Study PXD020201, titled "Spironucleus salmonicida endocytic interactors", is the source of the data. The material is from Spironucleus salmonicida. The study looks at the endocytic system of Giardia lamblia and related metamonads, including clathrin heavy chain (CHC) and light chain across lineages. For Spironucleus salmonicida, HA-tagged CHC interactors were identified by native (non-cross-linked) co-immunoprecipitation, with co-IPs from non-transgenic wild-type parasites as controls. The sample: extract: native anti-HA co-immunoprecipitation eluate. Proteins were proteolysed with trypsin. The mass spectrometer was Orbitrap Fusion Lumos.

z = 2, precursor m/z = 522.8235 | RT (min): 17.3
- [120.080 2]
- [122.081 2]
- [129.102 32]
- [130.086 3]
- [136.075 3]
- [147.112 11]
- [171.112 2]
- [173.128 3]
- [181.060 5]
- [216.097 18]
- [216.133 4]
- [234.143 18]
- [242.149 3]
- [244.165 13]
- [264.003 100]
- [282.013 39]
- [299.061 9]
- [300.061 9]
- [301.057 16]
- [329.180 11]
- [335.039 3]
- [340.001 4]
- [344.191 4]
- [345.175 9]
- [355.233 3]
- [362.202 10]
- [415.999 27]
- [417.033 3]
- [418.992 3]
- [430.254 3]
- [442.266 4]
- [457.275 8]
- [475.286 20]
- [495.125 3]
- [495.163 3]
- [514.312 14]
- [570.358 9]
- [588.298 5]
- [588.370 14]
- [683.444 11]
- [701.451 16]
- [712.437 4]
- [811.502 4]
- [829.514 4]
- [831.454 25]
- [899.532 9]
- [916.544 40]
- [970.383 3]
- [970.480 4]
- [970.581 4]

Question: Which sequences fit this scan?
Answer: KSQLIIQSK (0.99)

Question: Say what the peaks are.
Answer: y1 = 147.112 | y2 = 234.143 | y3 = 362.202 | y4 = 475.286 | y5 = 588.370 | y6 = 701.451 | y7 = 829.514 | y8 = 916.544 | b2 = 216.133 | b3 = 344.191 | b4 = 457.275 | b5 = 570.358 | b6 = 683.444 | b7 = 811.502 | y1-H2O = 129.102 | y1-NH3 = 130.086 | y3-NH3 = 345.175 | prec-NH3^2 = 514.312 | int. SQL = 329.180 | int. QLI = 355.233 | int. SQLI = 442.266

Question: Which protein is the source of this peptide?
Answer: Kinesin-associated protein (SS50377_16130, V6LTE8), residues 736 to 744.

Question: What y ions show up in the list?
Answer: y1, y2, y3, y4, y5, y6, y7 and y8.

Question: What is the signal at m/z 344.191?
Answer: The ion at m/z 344.191 is b3, corresponding to the first 3 residues (KSQ), charge 1+.